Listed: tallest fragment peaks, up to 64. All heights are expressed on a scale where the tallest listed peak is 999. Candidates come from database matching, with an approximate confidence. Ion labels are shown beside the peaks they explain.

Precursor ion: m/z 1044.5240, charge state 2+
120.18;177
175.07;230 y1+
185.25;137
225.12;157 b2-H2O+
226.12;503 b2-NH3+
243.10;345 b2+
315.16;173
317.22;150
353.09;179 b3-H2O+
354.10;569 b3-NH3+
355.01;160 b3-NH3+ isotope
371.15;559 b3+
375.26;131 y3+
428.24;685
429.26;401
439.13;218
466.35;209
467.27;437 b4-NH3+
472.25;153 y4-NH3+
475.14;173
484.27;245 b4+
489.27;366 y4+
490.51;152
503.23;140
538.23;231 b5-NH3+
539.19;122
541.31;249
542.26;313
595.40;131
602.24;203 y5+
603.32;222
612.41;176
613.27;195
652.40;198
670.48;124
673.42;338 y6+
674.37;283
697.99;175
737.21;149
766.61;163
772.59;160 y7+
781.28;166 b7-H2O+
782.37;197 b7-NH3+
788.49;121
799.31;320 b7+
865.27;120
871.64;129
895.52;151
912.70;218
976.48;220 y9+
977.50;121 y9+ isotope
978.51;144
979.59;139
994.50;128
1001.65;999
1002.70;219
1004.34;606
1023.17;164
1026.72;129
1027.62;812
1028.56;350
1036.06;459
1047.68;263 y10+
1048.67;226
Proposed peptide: QNQLADEIEAGM[+15.9949]VAINTVR (confident, 99%)
Formula: C86H146N26O32S; Mass error: +0.8 ppm; Explained intensity: 38%; Bond coverage: 12 of 18; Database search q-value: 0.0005; From protein: NAD-dependent succinate-semialdehyde dehydrogenase (N4G62_06415, A0ABU5LP03); Measured neutral mass: 2087.033 Da

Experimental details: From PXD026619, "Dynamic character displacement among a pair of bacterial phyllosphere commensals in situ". Species listed for the study: Rhizobium sp. Leaf68 and Sphingomonas sp. Leaf257. Cell pellets lysed in urea with sonication, reduced, alkylated, trypsin digested, C18 desalted; analysed by nanoUPLC on Orbitrap Fusion Tribrid, 3% ACN/0.1% FA resolubilization. The peptides come from proteins digested with trypsin. Precursors were fragmented using HCD; instrument: Orbitrap Fusion. Fragment m/z values are accurate only to about 0.5.